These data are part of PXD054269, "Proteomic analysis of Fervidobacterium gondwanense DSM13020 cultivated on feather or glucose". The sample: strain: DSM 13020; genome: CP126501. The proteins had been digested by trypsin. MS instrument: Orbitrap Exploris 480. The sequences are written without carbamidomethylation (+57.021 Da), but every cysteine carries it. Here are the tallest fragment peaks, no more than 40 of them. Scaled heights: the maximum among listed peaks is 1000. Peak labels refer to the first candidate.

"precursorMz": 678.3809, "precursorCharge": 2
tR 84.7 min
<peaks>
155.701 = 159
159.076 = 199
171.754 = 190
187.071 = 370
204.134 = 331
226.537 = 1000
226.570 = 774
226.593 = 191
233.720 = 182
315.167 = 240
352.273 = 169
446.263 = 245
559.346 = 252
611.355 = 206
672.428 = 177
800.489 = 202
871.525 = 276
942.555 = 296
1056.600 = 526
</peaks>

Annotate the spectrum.
y2 204.134; y4 446.263; y5 559.346; y6 672.428; y7 800.489; y8 871.525; y9 942.555; y10 1056.600; b2 187.071; y3-H2O 315.167; a2 159.076

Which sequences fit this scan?
DAINAAQLLIEGK
Reliability: near certain